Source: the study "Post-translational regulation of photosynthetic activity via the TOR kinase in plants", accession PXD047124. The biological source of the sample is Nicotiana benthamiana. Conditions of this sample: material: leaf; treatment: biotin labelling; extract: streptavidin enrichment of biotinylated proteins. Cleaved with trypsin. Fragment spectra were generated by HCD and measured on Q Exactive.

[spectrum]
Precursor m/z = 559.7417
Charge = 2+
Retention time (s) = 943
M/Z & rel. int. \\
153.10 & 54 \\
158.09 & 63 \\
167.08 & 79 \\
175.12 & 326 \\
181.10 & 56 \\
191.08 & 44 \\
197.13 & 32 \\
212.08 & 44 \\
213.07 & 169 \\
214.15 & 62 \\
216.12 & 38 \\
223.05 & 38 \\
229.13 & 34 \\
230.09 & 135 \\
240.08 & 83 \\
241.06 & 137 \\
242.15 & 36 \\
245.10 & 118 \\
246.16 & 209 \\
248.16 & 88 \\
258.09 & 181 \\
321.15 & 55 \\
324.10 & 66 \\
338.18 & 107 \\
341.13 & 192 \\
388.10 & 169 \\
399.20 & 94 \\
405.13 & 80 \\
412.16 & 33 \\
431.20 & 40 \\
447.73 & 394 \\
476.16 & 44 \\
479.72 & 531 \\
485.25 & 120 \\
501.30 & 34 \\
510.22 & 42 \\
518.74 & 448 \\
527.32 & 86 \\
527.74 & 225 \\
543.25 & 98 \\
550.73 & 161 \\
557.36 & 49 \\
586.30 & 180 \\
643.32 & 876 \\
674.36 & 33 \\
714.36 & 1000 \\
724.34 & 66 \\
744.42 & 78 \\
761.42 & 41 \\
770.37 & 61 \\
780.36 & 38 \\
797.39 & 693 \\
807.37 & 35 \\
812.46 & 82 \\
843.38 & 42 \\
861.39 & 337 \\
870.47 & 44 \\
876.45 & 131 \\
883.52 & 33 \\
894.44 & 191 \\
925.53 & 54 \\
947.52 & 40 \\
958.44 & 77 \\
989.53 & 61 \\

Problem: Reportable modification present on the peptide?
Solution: Yes. Modification(s): carbamidomethylation on C1 and oxidation on M3.

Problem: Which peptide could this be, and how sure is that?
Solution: C(cam)PM(ox)AGTFYR, probability 99%

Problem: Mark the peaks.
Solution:
mz,ion
714.36,y6
643.32,y5
797.39,y7-CH4SO
479.72,y8 2+
447.73,y8-CH4SO 2+
861.39,y7
175.12,y1
527.74,p-CH4SO 2+
341.13,b3-CH4SO
894.44,y8-CH4SO
258.09,b2
586.30,y4
550.73,p-H2O 2+
230.09,a2
485.25,y3
245.10,int PM(ox)
338.18,y2
399.20,y7-CH4SO 2+
240.08,b2-H2O
405.13,b3
958.44,y8
158.09,y1-NH3
321.15,y2-NH3
476.16,b4
843.38,y7-H2O
431.20,y7 2+
412.16,b4-CH4SO

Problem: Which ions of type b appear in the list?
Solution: b2, b3 and b4.

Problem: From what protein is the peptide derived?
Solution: Biotin carboxyl carrier protein of acetyl-CoA carboxylase (LOC104211915, A0A1U7UYW6, Nicotiana sylvestris), residues 212 to 220; number of other genes with the same peptide: 6.

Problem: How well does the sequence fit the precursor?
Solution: Expected m/z 559.7415; deviation +0.3 ppm.